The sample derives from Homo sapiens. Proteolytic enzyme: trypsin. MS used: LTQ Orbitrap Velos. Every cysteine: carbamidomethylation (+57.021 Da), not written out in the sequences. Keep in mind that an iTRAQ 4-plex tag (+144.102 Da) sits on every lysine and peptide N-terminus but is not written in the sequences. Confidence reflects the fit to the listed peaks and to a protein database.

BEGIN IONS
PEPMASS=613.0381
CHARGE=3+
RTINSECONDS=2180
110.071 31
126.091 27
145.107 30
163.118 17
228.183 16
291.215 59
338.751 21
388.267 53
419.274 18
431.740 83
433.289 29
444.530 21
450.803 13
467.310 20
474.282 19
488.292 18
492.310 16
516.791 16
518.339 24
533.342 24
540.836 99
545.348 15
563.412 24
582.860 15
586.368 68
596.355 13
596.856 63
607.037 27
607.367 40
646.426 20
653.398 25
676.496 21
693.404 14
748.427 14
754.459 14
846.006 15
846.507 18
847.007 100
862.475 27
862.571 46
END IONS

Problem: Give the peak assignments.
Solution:
291.22  y1
563.41  y2
676.50  y3
338.75  y3^2
545.35  y7^2
748.43  b4
862.48  b5
431.74  b5^2
516.79  b7^2
607.04  precursor-H2O^3
607.37  precursor-NH3^3
145.11  whole tag

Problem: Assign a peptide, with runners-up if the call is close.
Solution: KAMENIGELKK
Conf.: confident, 99%

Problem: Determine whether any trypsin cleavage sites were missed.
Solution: 2 missed: after K1 and K10.

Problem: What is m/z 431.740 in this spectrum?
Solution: m/z 431.740 is labelled b5^2, which refers to the first 5 residues (KAMEN), charge 2+.